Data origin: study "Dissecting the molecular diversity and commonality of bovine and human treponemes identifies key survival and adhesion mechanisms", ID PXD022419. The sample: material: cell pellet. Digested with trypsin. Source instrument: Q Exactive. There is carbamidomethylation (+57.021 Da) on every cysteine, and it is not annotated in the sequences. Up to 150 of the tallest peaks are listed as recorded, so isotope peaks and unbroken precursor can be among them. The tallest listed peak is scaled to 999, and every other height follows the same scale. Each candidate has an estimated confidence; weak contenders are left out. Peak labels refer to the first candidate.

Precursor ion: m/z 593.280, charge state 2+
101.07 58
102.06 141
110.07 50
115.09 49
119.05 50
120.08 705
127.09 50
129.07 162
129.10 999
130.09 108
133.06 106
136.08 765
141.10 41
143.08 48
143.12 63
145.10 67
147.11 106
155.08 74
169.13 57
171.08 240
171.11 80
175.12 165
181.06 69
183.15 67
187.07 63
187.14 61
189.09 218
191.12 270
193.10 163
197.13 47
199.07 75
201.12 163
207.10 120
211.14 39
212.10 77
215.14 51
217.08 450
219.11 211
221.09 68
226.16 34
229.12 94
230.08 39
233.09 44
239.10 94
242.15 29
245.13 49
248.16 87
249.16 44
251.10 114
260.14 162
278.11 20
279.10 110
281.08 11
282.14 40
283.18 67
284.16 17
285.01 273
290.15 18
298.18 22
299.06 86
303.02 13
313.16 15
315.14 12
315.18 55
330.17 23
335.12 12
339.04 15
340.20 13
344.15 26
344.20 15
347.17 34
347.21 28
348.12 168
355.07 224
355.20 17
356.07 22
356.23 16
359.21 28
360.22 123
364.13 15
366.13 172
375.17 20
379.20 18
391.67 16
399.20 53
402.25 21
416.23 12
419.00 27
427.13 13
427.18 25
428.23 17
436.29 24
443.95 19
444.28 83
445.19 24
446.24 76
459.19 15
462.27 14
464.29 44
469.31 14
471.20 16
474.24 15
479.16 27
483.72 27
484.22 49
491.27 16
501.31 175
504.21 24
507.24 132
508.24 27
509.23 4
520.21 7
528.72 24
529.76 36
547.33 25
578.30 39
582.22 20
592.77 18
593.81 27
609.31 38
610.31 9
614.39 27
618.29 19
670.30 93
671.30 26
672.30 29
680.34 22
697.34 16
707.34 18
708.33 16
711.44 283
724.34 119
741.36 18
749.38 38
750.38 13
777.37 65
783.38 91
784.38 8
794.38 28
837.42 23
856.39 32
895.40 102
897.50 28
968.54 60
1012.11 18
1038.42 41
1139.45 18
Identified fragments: 133.06 is y1, 136.08 is imm. Y, 189.09 is a2, 199.07 is b2-18, 217.08 is b2, 330.17 is b3, 360.22 is y3, 427.18 is b4-18, 445.19 is b4, 474.24 is y4-17, 491.27 is y4, 578.30 is y5, 724.34 is y6-17, 741.36 is y6, 856.39 is y7
Sequence: TDIDYSMKVN [0.99]
PTMs: none; Formula: C50H80N12O19S; Intensity explained: 18%; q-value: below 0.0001; Protein: Uncharacterized protein (HMPREF9195_00888, A0AA87NR89); Residues: 858-867; Residues whose order the peaks leave open: T1-D2, K8-V9
Looks chimeric with: FAAGEPLGPVTK, charge 2, m/z 593.83; its peaks: 147.11 is y1, 219.11 is b2, 248.16 is y2, 290.15 is b3, 347.17 is b4, 444.28 is y4, 501.31 is y5, 614.39 is y6, 711.44 is y7, 897.50 is y9, 968.54 is y10